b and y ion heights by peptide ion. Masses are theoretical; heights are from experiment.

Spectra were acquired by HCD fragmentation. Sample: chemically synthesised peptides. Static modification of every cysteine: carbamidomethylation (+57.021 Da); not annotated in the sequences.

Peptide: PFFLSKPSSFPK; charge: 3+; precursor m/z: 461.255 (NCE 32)
147.113	26	y1
244.166	70	y2
245.128	61	b2
331.679	57	y6(2+)
391.234	7	y3
392.197	43	b3
395.727	7	y7(2+)
409.234	5	b7(2+)
439.243	11	y8(2+)
452.750	4	b8(2+)
478.266	11	y4
495.785	19	y9(2+)
505.281	10	b4
565.298	27	y5
569.319	44	y10(2+)
592.313	7	b5
642.853	27	y11(2+)
662.351	100	y6
720.408	6	b6
790.446	10	y7
877.478	29	y8
990.562	14	y9

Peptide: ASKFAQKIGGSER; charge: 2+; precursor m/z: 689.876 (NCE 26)
175.119	31	y1
287.171	29	b3
391.194	4	y3
434.240	54	b4
448.215	15	y4
473.259	6	y9(2+)
505.237	86	y5
546.793	52	y10(2+)
610.841	99	y11(2+)
618.321	93	y6
633.336	30	b6
654.357	48	y12(2+)
746.416	71	y7
761.430	36	b7
874.474	93	y8
931.536	6	b9
945.511	100	y9
1092.580	90	y10
1204.632	16	b12
1220.675	5	y11

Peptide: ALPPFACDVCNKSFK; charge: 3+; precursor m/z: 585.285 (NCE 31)
147.113	9	y1
185.128	15	b2
294.181	6	y2
381.213	12	y3
392.195	5	y6(2+)
441.729	20	y7(2+)
509.308	3	y4
579.258	4	y9(2+)
614.776	12	y10(2+)
623.351	11	y5
736.837	76	y12(2+)
783.382	20	y6
785.363	100	y13(2+)
882.450	4	y7
997.477	4	y8
1157.508	5	y9
1228.545	6	y10
1472.666	1	y12

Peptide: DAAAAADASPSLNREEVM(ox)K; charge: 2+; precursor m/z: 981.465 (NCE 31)
147.113	9	y1
187.071	23	b2
258.108	87	b3
294.148	30	y2
329.146	100	b4
393.217	17	y3
400.183	75	b5
471.220	33	b6
586.247	27	b7
609.811	10	y10(2+)
657.284	20	b8
688.846	30	y12(2+)
746.359	13	y13(2+)
781.878	18	y14(2+)
817.396	21	y15(2+)
852.915	21	y16(2+)
923.952	28	y18(2+)
1218.615	82	y10
1305.647	52	y11
1376.684	44	y12
1491.711	37	y13
1562.748	25	y14
1633.785	14	y15
1668.782	20	b17

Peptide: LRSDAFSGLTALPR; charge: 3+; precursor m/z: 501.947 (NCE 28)
175.119	7	y1
272.172	18	y2
279.174	12	y5(2+)
335.716	2	y6(2+)
345.682	2	b6(2+)
385.256	33	y3
389.198	7	b7(2+)
417.709	6	b8(2+)
456.293	55	y4
472.251	6	b4
474.251	4	b9(2+)
524.775	10	b10(2+)
543.289	23	b5
557.341	100	y5
670.425	8	y6
690.357	23	b6
695.875	4	y13(2+)
727.446	14	y7
777.389	12	b7
814.478	8	y8
834.410	61	b8
947.495	15	b9
1119.579	2	b11

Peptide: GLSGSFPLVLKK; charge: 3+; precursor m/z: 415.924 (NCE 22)
147.113	3	y1
171.113	18	b2
194.650	1	y3(2+)
244.184	1	y4(2+)
258.145	2	b3
275.208	2	y2
300.726	1	y5(2+)
315.166	1	b4
349.252	6	y6(2+)
388.292	5	y3
402.198	1	b5
422.786	5	y7(2+)
466.302	6	y8(2+)
487.360	7	y4
494.813	12	y9(2+)
538.329	100	y10(2+)
549.267	1	b6
550.329	1	b11(2+)
594.871	1	y11(2+)
600.444	2	y5
646.320	1	b7
697.497	16	y6
759.404	1	b8
844.565	2	y7
931.598	1	y8
988.619	1	y9

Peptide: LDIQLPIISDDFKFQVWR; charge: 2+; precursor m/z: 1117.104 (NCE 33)
175.119	9	y1
229.118	26	b2
342.202	45	b3
361.198	12	y2
460.267	8	y3
470.261	93	b4
583.345	34	b5
588.325	11	y4
620.809	1	y9(2+)
664.325	3	y10(2+)
680.398	8	b6
720.867	14	y11(2+)
735.394	16	y5
777.409	5	y12(2+)
793.482	6	b7
825.936	83	y13(2+)
863.489	11	y6
882.478	19	y14(2+)
906.566	3	b8
946.507	4	y15(2+)
1003.049	4	y16(2+)
1010.557	31	y7
1125.584	23	y8
1240.611	13	y9
1327.643	53	y10
1440.727	25	y11
1553.811	5	y12
1650.864	100	y13
1763.948	6	y14

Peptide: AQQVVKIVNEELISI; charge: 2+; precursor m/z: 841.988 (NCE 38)
132.102	23	y1
200.103	92	b2
219.134	65	y2
328.162	100	b3
332.218	6	y3
427.230	77	b4
490.798	4	b9(2+)
526.298	45	b5
555.319	7	b10(2+)
654.393	9	b6
767.477	40	b7
866.546	26	b8
980.589	14	b9
1109.631	13	b10
1238.674	24	b11
1351.758	6	b12

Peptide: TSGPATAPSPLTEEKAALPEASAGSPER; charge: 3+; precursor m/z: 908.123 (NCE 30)
175.119	6	y1
189.087	2	b2
246.108	1	b3
343.161	1	b4
401.214	5	y3
414.198	4	b5
452.212	2	y9(2+)
488.246	3	y4
500.738	8	y10(2+)
515.246	2	b6
545.268	6	y5
557.280	1	y11(2+)
586.283	4	b7
616.305	5	y6
683.336	1	b8
692.365	2	y14(2+)
703.337	9	y7
756.886	1	y15(2+)
774.374	14	y8
821.408	1	y16(2+)
871.931	2	y17(2+)
903.417	5	y9
928.473	1	y18(2+)
977.000	16	y19(2+)
1000.469	100	y10
1020.516	4	y20(2+)
1054.031	1	b22(2+)
1069.042	39	y21(2+)
1104.561	14	y22(2+)
1113.553	19	y11
1155.085	8	y23(2+)
1184.591	21	y12
1190.603	2	y24(2+)
1239.130	1	y25(2+)
1255.628	24	y13
1267.640	2	y26(2+)
1383.723	9	y14
1512.765	5	y15
1641.808	3	y16
1742.856	3	y17
1855.940	1	y18
1952.992	1	y19

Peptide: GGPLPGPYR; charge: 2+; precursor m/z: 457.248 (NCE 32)
115.050	1	b2
175.119	3	y1
212.103	37	b3
295.158	8	y5(2+)
325.187	2	b4
338.182	1	y2
351.700	1	y6(2+)
400.227	1	y7(2+)
422.240	1	b5
435.235	2	y3
492.257	6	y4
589.309	100	y5
702.393	3	y6
799.446	1	y7

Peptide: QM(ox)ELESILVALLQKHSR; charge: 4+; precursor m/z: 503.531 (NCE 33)
175.119	8	y1
262.151	8	y2
276.101	5	b2
328.185	3	y5(2+)
351.217	4	y9(3+)
384.727	20	y6(2+)
399.210	24	y3
405.144	6	b3
441.269	31	y7(2+)
476.788	100	y8(2+)
518.228	10	b4
526.322	92	y9(2+)
527.305	25	y4
582.864	71	y10(2+)
647.271	11	b5
655.363	33	y5
682.922	6	y12(2+)
734.303	18	b6
768.448	34	y6
847.387	9	b7
881.532	13	y7
952.569	22	y8
1051.637	4	y9

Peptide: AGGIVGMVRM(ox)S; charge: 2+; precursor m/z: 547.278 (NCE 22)
106.050	1	y1
129.066	1	b2
186.087	5	b3
253.085	4	y2
299.171	51	b4
398.196	4	y7(2+)
398.240	35	b5
409.186	12	y3
421.239	1	b9(2+)
454.738	3	y8(2+)
455.261	5	b6
483.249	4	y9(2+)
494.757	7	b10(2+)
508.255	15	y4
511.760	2	y10(2+)
586.302	6	b7
639.295	12	y5
685.370	4	b8
696.317	100	y6
795.385	79	y7
841.471	4	b9
908.469	1	y8
965.491	2	y9

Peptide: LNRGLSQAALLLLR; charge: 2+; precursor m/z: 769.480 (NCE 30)
175.119	100	y1
228.134	9	b2
288.203	11	y2
384.235	37	b3
401.287	9	y3
456.257	13	b9(2+)
512.799	32	b10(2+)
514.371	11	y4
569.341	22	b11(2+)
625.883	11	b12(2+)
655.917	13	y12(2+)
698.492	9	y6
840.469	8	b8
897.588	20	y8
911.506	15	b9
984.620	34	y9
1024.590	21	b10
1137.674	30	b11
1154.726	51	y11
1250.758	17	b12
1363.842	34	b13